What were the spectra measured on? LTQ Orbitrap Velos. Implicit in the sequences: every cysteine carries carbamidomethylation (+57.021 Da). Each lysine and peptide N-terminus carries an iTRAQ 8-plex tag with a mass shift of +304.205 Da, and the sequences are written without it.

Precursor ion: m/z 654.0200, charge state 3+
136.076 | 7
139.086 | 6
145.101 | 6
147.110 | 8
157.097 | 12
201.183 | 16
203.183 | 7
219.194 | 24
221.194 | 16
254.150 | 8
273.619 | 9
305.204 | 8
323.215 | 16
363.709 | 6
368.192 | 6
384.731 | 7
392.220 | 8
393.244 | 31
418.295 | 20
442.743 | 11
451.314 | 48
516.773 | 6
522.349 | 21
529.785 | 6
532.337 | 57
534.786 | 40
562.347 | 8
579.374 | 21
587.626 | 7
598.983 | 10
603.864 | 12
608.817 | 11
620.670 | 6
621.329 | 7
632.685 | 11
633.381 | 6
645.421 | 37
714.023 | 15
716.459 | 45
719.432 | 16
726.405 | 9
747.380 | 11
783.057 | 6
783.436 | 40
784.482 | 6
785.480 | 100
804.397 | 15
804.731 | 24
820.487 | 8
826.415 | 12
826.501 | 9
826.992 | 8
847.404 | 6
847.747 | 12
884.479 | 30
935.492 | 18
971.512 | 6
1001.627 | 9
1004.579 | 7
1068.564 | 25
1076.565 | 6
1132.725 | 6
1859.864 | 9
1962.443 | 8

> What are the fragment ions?
363.71 y3^2, 392.22 y4^2, 418.30 b1, 442.74 y5^2, 451.31 y1, 532.34 b2, 562.35 y2-NH3, 579.37 y2, 632.69 p-CH4SO^3, 645.42 b3, 716.46 b4, 719.43 y4-CH4SO, 726.41 y3, 783.44 y4, 820.49 y5-CH4SO, 884.48 y5, 971.51 y6, 1076.57 b7

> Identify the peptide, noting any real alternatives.
INIACP(ox)STGM(ox)QK (99%)